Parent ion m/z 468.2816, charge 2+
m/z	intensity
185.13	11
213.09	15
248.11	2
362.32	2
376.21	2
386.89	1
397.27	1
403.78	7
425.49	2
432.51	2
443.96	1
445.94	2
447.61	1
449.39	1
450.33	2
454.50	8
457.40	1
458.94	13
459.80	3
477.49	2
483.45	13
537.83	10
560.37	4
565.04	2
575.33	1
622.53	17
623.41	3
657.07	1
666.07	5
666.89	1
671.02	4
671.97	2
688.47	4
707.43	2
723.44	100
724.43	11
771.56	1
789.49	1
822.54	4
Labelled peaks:
m/z 248.11: y2
m/z 560.37: y5
m/z 723.44: y6
m/z 362.32: y6 2+
m/z 822.54: y7
m/z 213.09: b2
m/z 575.33: b5
m/z 688.47: b6
m/z 789.49: b7
m/z 185.13: a2
m/z 724.43: y6 isotope
Proposed peptide: IVYQALTK
How sure: secure, 99%
Modified residues: none | Molecular formula: C44H74N10O12 | Bond coverage: 6 of 7 | Protein: 2,3-bisphosphoglycerate-independent phosphoglycerate mutase (gpmI, G0VNR3) | Taxon: Megasphaera elsdenii | Observed mass: 934.549 Da | Order not fixed by the main ion series: Q4-A5

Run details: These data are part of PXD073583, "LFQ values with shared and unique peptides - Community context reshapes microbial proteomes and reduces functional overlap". Peptides were produced with trypsin as the protease. Peptides were fragmented with CID. MS2 resolution: low (0.5 m/z tolerance).